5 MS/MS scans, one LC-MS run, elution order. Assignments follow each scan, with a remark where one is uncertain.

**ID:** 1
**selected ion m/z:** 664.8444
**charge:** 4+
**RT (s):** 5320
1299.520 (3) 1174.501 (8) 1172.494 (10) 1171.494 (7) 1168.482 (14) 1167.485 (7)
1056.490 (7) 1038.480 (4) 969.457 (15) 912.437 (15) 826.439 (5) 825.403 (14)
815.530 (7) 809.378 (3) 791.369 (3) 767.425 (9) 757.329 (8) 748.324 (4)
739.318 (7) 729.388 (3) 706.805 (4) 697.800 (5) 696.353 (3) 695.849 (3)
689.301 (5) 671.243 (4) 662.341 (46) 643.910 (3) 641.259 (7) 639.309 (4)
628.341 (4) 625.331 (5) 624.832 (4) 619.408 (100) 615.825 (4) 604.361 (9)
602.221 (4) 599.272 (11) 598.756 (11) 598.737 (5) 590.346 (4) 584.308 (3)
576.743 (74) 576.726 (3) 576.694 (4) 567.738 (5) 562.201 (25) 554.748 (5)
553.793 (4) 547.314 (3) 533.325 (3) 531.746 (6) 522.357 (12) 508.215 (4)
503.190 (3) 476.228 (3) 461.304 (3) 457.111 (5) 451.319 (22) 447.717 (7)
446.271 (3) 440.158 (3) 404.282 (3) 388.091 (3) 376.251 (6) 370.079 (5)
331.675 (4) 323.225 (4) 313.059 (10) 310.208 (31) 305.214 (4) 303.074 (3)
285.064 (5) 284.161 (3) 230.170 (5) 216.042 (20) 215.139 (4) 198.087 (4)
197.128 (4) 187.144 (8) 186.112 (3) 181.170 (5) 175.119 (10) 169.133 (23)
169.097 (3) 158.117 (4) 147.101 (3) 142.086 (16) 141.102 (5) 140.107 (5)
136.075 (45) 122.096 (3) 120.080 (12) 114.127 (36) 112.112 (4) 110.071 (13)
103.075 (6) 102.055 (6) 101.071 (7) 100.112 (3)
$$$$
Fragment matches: 451.319 (y1 +K[TMTpro]) | 522.357 (y2 +A) | 619.408 (y3 +P) | 310.208 (y3^2) | 815.530 (y5 +PV) | 376.251 (b1 +[TMTpro]-A) | 547.314 (b3 +NG) | 662.341 (b4 +D) | 825.403 (b5 +Y) | 912.437 (b6 +S) | 969.457 (b7 +G) | 1056.490 (b8 +S) | 1299.520 (b9 +Y[Phospho]) | 1038.480 (b8-18) | 370.079 (internal GSY[Phospho]-18) | 388.091 (internal GSY[Phospho]) | 101.071 (immonium Q) | 136.075 (immonium Y) | 216.042 (immonium Y(ph)) | 305.214 (cleaved tag)
Best hit: [TMTpro]-ANGDYSGSY[Phospho]LTLSQPVPAK[TMTpro]
ID confidence: near certain

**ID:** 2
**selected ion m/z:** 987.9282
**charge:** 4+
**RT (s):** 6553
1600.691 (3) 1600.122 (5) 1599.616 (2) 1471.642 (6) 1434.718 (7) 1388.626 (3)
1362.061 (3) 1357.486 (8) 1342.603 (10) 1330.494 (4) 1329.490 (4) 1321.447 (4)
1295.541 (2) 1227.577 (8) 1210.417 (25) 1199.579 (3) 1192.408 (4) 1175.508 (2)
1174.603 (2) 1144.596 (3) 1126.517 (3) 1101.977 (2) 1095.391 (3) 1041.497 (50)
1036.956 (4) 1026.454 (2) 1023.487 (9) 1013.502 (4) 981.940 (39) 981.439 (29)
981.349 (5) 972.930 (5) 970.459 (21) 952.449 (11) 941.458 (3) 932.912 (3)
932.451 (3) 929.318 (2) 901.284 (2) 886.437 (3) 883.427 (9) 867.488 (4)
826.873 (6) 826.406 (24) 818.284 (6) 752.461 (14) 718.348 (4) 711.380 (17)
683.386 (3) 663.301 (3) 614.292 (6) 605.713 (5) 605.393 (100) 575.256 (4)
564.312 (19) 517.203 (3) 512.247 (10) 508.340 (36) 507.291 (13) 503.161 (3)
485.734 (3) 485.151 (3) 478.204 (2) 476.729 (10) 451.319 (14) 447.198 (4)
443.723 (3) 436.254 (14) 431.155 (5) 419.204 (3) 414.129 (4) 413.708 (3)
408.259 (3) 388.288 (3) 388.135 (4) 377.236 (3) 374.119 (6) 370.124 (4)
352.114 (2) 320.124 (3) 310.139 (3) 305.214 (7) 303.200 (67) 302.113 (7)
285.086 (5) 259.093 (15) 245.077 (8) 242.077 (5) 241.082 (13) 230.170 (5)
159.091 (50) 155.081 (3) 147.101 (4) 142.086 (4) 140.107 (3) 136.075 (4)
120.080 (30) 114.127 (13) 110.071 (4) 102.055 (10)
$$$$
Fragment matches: 451.319 (y1 +K[TMTpro]) | 508.340 (y2 +G) | 605.393 (y3 +P) | 303.200 (y3^2) | 752.461 (y4 +F) | 867.488 (y5 +D) | 1144.596 (y7 +YN) | 826.873 (y10^2 +HQY[Phospho]) | 932.912 (y12^2 +PD) | 981.439 (y13^2 +P) | 436.254 (b1 +[TMTpro]-M) | 507.291 (b2 +A) | 564.312 (b3 +G) | 711.380 (b4 +F) | 826.406 (b5 +D) | 883.427 (b6 +G) | 970.459 (b7 +S) | 1041.497 (b8 +A) | 1227.577 (b9 +W) | 1342.603 (b10 +D) | 1471.642 (b11 +E) | 1600.691 (b12 +E) | 972.930 (y13-17^2) | 1036.956 (y14-18^2) | 1101.977 (y15-17^2) | 1295.541 (y18-17^2) | 952.449 (b7-18) | 1023.487 (b8-18) | 408.259 (a1) | 683.386 (a4) | 1013.502 (a8) | 1199.579 (a9) | 155.081 (internal PG) | 241.082 (internal EE-18) | 245.077 (internal DE) | 259.093 (internal EE) | 302.113 (internal WD) | 310.139 (internal PPD) | 320.124 (internal GFD) | 370.124 (internal EEE-18) | 374.119 (internal DEE) | 388.135 (internal EEE) | 431.155 (internal WDE) | 447.198 (internal PPDH) | 478.204 (internal PDHQ) | 503.161 (internal DEEE) | 575.256 (internal PPDHQ) | 818.284 (internal PPDHQY[Phospho]) | 102.055 (immonium E) | 110.071 (immonium H) | 120.080 (immonium F) | 136.075 (immonium Y) | 159.091 (immonium W) | 305.214 (cleaved tag) | 981.940 (y13^2 isotope)
Best hit: [TMTpro]-MAGFDGSAWDEEEEEPPDHQY[Phospho]YNDFPGK[TMTpro]
ID confidence: very likely
Alternatives: [TMTpro]-MAGFDGSAWDEEEEEPPDHQYY[Phospho]NDFPGK[TMTpro], long shot

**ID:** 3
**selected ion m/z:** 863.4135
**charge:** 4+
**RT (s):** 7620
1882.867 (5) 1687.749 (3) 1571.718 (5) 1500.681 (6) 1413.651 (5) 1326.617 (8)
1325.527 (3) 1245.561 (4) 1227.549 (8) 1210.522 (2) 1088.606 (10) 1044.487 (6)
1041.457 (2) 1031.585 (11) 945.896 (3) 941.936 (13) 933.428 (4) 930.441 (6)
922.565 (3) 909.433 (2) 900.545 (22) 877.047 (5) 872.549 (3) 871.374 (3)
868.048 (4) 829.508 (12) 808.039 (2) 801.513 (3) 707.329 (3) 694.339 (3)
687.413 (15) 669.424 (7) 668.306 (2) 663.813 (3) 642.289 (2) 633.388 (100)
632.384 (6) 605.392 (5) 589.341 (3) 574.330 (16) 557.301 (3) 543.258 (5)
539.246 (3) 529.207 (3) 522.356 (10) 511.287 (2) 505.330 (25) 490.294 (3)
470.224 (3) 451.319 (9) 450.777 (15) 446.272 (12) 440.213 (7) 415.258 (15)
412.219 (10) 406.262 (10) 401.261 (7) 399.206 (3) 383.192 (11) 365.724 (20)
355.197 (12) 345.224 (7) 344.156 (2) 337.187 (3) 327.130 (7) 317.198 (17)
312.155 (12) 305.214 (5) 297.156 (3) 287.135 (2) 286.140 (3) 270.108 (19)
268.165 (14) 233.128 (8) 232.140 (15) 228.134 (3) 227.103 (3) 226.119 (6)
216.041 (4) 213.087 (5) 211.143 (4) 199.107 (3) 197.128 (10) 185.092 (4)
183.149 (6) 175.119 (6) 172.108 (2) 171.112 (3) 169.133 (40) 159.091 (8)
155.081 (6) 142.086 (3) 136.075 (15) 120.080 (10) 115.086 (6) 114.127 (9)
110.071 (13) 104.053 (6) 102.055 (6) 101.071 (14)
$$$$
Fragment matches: 175.119 (y1 +R) | 232.140 (y2 +G) | 345.224 (y3 +L) | 446.272 (y4 +T) | 574.330 (y5 +Q) | 687.413 (y6 +I) | 930.441 (y7 +Y[Phospho]) | 1044.487 (y8 +N) | 1325.527 (y10 +S[Phospho]N) | 1210.522 (y22^2) | 406.262 (b1 +[TMTpro]-T) | 505.330 (b2 +V) | 633.388 (b3 +Q) | 829.508 (b5 +PV) | 900.545 (b6 +A) | 1031.585 (b7 +M) | 1088.606 (b8 +G) | 557.301 (y5-17) | 1227.549 (y10-98) | 1326.617 (y11-98) | 663.813 (y11-98^2) | 1413.651 (y12-98) | 707.329 (y12-98^2) | 1500.681 (y13-98) | 1571.718 (y14-98) | 1882.867 (y17-98) | 941.936 (y17-98^2) | 605.392 (a3) | 801.513 (a5) | 872.549 (a6) | 155.081 (internal GP) | 169.133 (internal PV-28) | 171.112 (internal VA) | 183.149 (internal LP-28) | 185.092 (internal PD-28) | 197.128 (internal PV) | 211.143 (internal LP) | 213.087 (internal PD) | 226.119 (internal QP) | 228.134 (internal VQ) | 268.165 (internal PVA) | 270.108 (internal GPD) | 286.140 (internal DGL) | 312.155 (internal PVD) | 327.130 (internal GPDG) | 383.192 (internal PDGL) | 399.206 (internal PVAM) | 470.224 (internal PVDAS) | 101.071 (immonium Q) | 104.053 (immonium M) | 136.075 (immonium Y) | 216.041 (immonium Y(ph)) | 305.214 (cleaved tag)
Best hit: [TMTpro]-TVQPVAMGPDGLPVDASSVS[Phospho]NNY[Phospho]IQTLGR
ID confidence: near certain

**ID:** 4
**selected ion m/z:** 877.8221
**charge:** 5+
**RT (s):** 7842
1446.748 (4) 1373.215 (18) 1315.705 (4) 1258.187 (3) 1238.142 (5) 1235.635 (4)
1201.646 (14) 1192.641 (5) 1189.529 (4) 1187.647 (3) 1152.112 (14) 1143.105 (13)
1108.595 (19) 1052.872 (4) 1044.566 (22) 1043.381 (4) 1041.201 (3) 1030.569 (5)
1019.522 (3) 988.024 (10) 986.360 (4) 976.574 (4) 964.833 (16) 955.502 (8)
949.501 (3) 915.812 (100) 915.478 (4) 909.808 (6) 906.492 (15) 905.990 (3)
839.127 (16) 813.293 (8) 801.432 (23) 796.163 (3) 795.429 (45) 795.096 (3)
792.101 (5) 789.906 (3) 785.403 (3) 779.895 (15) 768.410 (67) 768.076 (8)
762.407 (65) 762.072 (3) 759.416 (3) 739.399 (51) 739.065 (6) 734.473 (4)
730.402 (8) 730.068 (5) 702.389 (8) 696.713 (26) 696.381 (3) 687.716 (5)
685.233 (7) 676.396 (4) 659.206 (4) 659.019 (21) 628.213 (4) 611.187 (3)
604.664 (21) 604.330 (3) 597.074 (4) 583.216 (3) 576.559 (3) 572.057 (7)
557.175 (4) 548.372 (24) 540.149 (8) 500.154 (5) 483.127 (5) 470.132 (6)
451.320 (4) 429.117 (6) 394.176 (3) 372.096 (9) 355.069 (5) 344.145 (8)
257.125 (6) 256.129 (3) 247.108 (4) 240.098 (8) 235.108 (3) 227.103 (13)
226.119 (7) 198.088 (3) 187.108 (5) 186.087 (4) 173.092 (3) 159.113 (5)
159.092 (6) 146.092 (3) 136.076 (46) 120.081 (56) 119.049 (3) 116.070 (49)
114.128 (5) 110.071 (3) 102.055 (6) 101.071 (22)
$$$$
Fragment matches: 116.070 (y1 +P) | 676.396 (b6^2) | 906.492 (b10^2) | 604.664 (b10^3) | 988.024 (b11^2 +Y) | 659.019 (b11^3) | 1044.566 (b12^2 +L) | 696.713 (b12^3) | 1108.595 (b13^2 +Q) | 739.399 (b13^3) | 1152.112 (b14^2 +S) | 768.410 (b14^3) | 1201.646 (b15^2 +V) | 801.432 (b15^3) | 1258.187 (b16^2 +L) | 839.127 (b16^3) | 1315.705 (b17^2 +D) | 1373.215 (b18^2 +D) | 915.812 (b18^3) | 1446.748 (b19^2 +F) | 964.833 (b19^3) | 226.119 (y2-18) | 227.103 (y2-17) | 1143.105 (b14-18^2) | 1192.641 (b15-18^2) | 159.113 (internal SV-28) | 173.092 (internal TA) | 186.087 (internal GQ) | 187.108 (internal SV) | 257.125 (internal QQ) | 344.145 (internal LDD) | 101.071 (immonium Q) | 102.055 (immonium E) | 120.081 (immonium F) | 136.076 (immonium Y)
Best hit: [TMTpro]-EK[TMTpro]AEERPTFDYLQSVLDDFY[Phospho]TATEGQYQQQP
ID confidence: toss-up
Alternatives: [TMTpro]-EK[TMTpro]AEERPTFDYLQSVLDDFYTATEGQY[Phospho]QQQP, toss-up

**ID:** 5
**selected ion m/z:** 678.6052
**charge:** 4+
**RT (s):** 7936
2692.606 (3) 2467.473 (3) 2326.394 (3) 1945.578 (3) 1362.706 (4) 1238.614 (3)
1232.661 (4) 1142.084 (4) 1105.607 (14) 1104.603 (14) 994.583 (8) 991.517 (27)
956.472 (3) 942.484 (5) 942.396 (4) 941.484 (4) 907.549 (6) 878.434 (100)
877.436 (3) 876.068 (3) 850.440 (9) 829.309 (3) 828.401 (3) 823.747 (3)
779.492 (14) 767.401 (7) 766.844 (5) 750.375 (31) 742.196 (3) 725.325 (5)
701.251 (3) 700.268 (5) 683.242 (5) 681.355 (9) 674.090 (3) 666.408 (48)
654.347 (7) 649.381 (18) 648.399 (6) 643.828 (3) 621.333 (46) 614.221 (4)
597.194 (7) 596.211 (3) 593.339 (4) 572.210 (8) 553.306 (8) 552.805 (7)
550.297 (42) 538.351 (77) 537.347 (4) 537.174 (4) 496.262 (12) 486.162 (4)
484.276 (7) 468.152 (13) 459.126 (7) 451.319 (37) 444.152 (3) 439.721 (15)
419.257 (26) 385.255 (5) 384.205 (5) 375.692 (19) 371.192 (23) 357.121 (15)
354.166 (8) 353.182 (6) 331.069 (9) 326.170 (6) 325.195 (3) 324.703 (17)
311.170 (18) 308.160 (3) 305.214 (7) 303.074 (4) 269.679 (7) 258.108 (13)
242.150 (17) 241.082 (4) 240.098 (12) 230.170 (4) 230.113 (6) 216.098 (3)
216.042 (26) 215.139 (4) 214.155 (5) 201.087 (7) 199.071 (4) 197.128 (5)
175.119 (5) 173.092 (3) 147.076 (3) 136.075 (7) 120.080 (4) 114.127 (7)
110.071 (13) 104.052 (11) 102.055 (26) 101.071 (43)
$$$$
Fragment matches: 451.319 (y1 +K[TMTpro]) | 538.351 (y2 +S) | 269.679 (y2^2) | 666.408 (y3 +Q) | 779.492 (y4 +I) | 907.549 (y5 +Q) | 994.583 (y6 +S) | 419.257 (b1 +[TMTpro]-N) | 550.297 (b2 +M) | 621.333 (b3 +A) | 750.375 (b4 +E) | 878.434 (b5 +Q) | 991.517 (b6 +I) | 1104.603 (b7 +I) | 1232.661 (b8 +Q) | 648.399 (y3-18) | 649.381 (y3-17) | 324.703 (y3-18^2) | 325.195 (y3-17^2) | 593.339 (a3) | 850.440 (a5) | 173.092 (internal AE-28) | 201.087 (internal AE) | 214.155 (internal QI-28) | 216.098 (internal SQ) | 230.113 (internal EQ-28) | 240.098 (internal EQ-18) | 242.150 (internal QI) | 258.108 (internal EQ) | 303.074 (internal Y[Phospho]S-28) | 331.069 (internal Y[Phospho]S) | 353.182 (internal EQI-18) | 357.121 (internal IY[Phospho]) | 371.192 (internal EQI) | 444.152 (internal IY[Phospho]S) | 459.126 (internal Y[Phospho]SQ) | 468.152 (internal EIY[Phospho]-18) | 484.276 (internal EQII) | 486.162 (internal EIY[Phospho]) | 572.210 (internal IY[Phospho]SQ) | 614.221 (internal QEIY[Phospho]) | 101.071 (immonium Q) | 102.055 (immonium E) | 104.052 (immonium M) | 136.075 (immonium Y) | 216.042 (immonium Y(ph)) | 305.214 (cleaved tag) | 1105.607 (b7 isotope)
Best hit: [TMTpro]-NMAEQIIQEIY[Phospho]SQIQSK[TMTpro]
ID confidence: near certain

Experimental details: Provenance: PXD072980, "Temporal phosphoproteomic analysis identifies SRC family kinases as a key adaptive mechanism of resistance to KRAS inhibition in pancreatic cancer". Organism: Homo sapiens. The study asks how KRAS-mutant pancreatic cancer cells adapt to (K)RAS inhibitors, using temporal phosphotyrosine profiling after treatment of cell lines and patient-derived models. Treatment time points are multiplexed with TMT, so each run holds several conditions of one model. The proteins underwent trypsin digestion. Data were collected with HCD fragmentation on Orbitrap Exploris 480.